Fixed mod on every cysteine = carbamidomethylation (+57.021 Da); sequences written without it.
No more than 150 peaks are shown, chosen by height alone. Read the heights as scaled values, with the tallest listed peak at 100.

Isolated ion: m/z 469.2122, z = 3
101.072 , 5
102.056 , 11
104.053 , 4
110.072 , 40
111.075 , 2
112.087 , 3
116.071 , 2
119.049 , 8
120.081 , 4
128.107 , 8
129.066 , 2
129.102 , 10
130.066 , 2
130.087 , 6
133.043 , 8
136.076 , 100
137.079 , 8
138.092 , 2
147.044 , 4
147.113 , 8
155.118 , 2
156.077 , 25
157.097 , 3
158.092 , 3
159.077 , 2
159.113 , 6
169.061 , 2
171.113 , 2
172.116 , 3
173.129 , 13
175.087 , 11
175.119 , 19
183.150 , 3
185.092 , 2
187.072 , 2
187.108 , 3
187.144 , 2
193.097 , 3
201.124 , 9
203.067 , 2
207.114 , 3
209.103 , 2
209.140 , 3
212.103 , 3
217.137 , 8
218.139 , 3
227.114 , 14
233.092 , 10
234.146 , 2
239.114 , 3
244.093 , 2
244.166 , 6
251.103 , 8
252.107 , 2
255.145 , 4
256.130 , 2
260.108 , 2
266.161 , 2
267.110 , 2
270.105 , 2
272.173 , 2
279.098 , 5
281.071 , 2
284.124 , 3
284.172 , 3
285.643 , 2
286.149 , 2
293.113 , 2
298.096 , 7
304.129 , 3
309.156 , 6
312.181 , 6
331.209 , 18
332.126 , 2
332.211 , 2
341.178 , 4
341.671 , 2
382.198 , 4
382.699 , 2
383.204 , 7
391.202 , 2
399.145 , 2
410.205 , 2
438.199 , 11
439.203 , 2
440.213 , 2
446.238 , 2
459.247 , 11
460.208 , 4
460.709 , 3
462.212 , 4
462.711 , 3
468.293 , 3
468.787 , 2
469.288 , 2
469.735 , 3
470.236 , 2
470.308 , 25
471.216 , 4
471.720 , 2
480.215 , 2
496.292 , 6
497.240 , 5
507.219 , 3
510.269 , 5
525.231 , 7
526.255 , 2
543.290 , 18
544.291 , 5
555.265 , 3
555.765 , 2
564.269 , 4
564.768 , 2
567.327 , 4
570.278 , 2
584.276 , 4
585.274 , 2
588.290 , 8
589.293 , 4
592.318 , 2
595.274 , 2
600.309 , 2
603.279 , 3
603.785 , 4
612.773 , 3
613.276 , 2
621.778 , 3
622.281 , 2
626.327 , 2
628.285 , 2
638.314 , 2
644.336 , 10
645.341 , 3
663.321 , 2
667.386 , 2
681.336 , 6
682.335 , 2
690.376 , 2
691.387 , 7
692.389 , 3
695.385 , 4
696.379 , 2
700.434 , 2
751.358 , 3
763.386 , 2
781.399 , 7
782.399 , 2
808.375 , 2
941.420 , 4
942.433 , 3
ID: YDSVCHTPDGVR
How sure: 0.99
Other contenders: none in contention
Molecular formula: C58H88N18O21S
Monoisotopic mass: 1404.6092 Da
Precursor mass error: +3.9 ppm
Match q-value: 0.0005
Labelled peaks: 110.07 (imm(H)) | 111.08 (imm(H) iso1) | 112.09 (imm(R-NH3)) | 129.10 (int GV-CO) | 133.04 (imm(C(cam))) | 136.08 (imm(Y)) | 137.08 (imm(Y) iso1) | 157.10 (int GV) | 158.09 (y1-NH3+) | 159.11 (int SV-CO) | 175.12 (y1+) | 187.11 (int SV) | 203.07 (int DS) | 239.11 (int HT) | 251.10 (a2+) | 252.11 (a2+ iso1) | 260.11 (int VC) | 279.10 (b2+) | 298.10 (int CH) | 331.21 (y3+) | 332.21 (y3+ iso1) | 382.20 (y7-H2O++) | 382.70 (y7-H2O++ iso1) | 391.20 (y7++) | 399.15 (int CHT) | 446.24 (y4+) | 462.21 (y8-H2O++) | 462.71 (y8-H2O++ iso1) | 471.22 (y8++) | 471.72 (y8++ iso1) | 543.29 (y5+) | 544.29 (y5+ iso1) | 555.27 (y10-H2O++) | 555.77 (y10-H2O++ iso1) | 564.27 (y10++) | 564.77 (y10++ iso1) | 612.77 (y11-H2O++) | 613.28 (y11-H2O++ iso1) | 621.78 (y11++) | 622.28 (y11++ iso1) | 626.33 (y6-H2O+) | 644.34 (y6+) | 645.34 (y6+ iso1) | 763.39 (y7-H2O+) | 781.40 (y7+) | 782.40 (y7+ iso1) | 941.42 (y8+)

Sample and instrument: Proteolytic enzyme: trypsin. Fragmentation: HCD.